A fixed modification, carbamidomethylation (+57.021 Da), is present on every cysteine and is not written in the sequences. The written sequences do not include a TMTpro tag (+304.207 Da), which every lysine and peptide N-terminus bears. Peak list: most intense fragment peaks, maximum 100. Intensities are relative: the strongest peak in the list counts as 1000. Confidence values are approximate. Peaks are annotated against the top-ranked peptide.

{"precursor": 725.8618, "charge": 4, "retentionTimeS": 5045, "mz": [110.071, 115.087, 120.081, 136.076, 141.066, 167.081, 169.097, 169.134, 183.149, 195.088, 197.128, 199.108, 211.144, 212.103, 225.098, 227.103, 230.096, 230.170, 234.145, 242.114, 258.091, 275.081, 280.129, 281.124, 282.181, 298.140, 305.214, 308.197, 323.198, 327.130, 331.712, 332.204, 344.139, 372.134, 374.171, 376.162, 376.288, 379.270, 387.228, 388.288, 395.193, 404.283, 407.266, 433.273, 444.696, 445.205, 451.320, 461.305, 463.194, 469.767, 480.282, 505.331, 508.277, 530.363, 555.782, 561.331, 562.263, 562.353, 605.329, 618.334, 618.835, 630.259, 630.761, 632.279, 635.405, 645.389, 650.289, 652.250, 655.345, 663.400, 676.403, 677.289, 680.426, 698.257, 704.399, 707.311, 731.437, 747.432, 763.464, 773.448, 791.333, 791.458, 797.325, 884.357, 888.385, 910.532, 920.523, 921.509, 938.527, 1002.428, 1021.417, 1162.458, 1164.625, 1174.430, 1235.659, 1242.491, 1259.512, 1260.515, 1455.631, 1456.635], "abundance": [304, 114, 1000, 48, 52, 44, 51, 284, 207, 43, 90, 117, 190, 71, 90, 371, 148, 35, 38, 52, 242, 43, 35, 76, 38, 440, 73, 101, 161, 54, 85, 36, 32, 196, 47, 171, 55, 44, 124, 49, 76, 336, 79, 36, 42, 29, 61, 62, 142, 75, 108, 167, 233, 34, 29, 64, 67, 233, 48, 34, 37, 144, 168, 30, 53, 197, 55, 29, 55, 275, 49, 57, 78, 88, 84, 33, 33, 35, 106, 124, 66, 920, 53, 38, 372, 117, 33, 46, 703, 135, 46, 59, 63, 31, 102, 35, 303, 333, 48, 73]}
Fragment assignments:
y3 +HGY: 376.162
y4 +S: 463.194
y5 +V: 562.263
y6 +D: 677.289
y7 +N: 791.333
y8 +P: 888.385
y8^2: 444.696
y9 +N: 1002.428
y10 +C: 1162.458
y11 +P: 1259.512
y11^2: 630.259
y13 +PV: 1455.631
b1 +V: 404.283
b2 +T: 505.331
b3 +G: 562.353
b4 +T: 663.400
b5 +Q: 791.458
b6 +F: 938.527
b8 +PE: 1164.625
b9 +A: 1235.659
y11-NH3: 1242.491
b4-H2O: 645.389
b5-H2O: 773.448
b6-H2O: 920.523
b6-NH3: 921.509
a1: 376.288
a4: 635.405
a5: 763.464
a6: 910.532
int AP: 169.097
int PV-CO: 169.134
int PL-CO: 183.149
int HG: 195.088
int PV: 197.128
int PE-CO: 199.108
int PL: 211.144
int NP: 212.103
int SH: 225.098
int PE: 227.103
int PC-CO: 230.096
int PC: 258.091
int CN: 275.081
int PEA-H2O: 280.129
int APL: 282.181
int PEA: 298.140
int PLP: 308.197
int PND: 327.130
int PCN: 372.134
int FPE: 374.171
int PEAP: 395.193
int PLPV: 407.266
int FPEA: 445.205
int PEAPL: 508.277
int PEAPLP: 605.329
int PNDVSH: 650.289
int PCNPND: 698.257
imm H: 110.071
imm F: 120.081
imm Y: 136.076
whole tag: 305.214
y11^2+i: 630.761
y11+i: 1260.515
y13+i: 1456.635
Candidates:
- VTGTQFPEAPLPVPCNPNDVSHGY - confident, 99%
Formula: C123[13C]7H195N31[15N]2O40S
Theoretical neutral mass: 2899.4135 Da
Error: +1.6 ppm
Source protein: Bifunctional epoxide hydrolase 2 (Ephx2, P34914)
Protein positions: 216-239
Neutral mass: 2899.418 Da
Specificity: one end was not made by the enzyme
Residues the ladder does not order: P7-E8, P10-L11, P12-V13, H22-Y24

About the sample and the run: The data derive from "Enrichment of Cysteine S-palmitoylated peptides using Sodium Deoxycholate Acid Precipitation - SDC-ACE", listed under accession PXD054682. Species in the dataset: Acyrthosiphon pisum and Mus musculus. Recorded for this sample: material: tissue membrane protein fraction (pooled TMT mix of six tissues); tmt channels: kidney, heart, brain, liver, brown adipose tissue, white adipose tissue (2 replicates each), tissue mixture; extract: SDC-ACE enriched de-palmitoylated peptides; method: TMTpro labelling, high pH RP fractionation, Orbitrap Exploris 480, HCD; fraction: high pH fraction 04. Digestion enzyme: trypsin. Frag. method: HCD.